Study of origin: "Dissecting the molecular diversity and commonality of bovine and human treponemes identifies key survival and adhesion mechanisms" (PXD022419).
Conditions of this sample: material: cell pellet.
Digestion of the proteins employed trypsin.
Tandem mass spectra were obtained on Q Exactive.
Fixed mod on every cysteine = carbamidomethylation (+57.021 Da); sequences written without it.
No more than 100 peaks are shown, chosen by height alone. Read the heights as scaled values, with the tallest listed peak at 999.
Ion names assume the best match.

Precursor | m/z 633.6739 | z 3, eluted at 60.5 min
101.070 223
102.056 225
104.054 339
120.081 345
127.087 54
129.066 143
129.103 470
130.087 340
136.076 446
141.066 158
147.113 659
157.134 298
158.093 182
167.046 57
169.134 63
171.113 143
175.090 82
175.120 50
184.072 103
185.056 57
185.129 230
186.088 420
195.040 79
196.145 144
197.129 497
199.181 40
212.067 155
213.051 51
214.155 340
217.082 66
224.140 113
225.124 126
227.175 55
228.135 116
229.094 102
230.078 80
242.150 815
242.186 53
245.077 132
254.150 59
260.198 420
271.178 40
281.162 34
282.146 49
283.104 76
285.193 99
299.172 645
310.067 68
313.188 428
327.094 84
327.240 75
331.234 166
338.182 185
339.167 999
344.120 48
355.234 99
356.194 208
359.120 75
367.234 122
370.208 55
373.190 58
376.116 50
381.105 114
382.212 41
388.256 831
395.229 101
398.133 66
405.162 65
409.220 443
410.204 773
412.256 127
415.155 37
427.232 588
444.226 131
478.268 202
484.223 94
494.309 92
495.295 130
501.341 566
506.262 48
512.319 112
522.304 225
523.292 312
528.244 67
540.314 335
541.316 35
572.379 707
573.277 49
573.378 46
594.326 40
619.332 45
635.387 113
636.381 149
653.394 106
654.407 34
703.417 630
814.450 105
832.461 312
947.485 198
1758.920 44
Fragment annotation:
147.11 y1 +K
260.20 y2 +I
331.23 y3 +A
388.26 y4 +G
501.34 y5 +L
572.38 y6 +A
703.42 y7 +M
832.46 y8 +E
947.49 y9 +D
242.15 b2 +QL
356.19 b3 +N
427.23 b4 +A
540.31 b5 +I
653.39 b6 +L
129.10 y1-H2O
130.09 y1-NH3
242.19 y2-H2O
814.45 y8-H2O
224.14 b2-H2O
225.12 b2-NH3
338.18 b3-H2O
339.17 b3-NH3
409.22 b4-H2O
410.20 b4-NH3
522.30 b5-H2O
523.29 b5-NH3
635.39 b6-H2O
101.07 a1
214.16 a2
512.32 a5
129.07 int. GA
157.13 int. AI-CO
158.09 int. NA-CO
171.11 int. LG
185.13 int. AI
186.09 int. NA
199.18 int. IL-CO
217.08 int. DE-CO
227.18 int. IL
228.14 int. LN
229.09 int. NN
230.08 int. ND
245.08 int. DE
299.17 int. LNA
313.19 int. ALGA
344.12 int. NND
355.23 int. LGAI
359.12 int. NDE
373.19 int. MALG
376.12 int. DEM
412.26 int. LNAI
415.16 int. ANND
102.06 Imm-E
104.05 Imm-M
541.32 b5 isotope
573.38 y6 isotope
Proposed peptide: QLNAILANNDEMALGAIK, 0.99
Modifications: none; Formula: C81H139N23O27S; Calculated mass: 1897.9931 Da; Precursor error: +3.5 ppm; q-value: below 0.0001; Observed mass: 1898.000 Da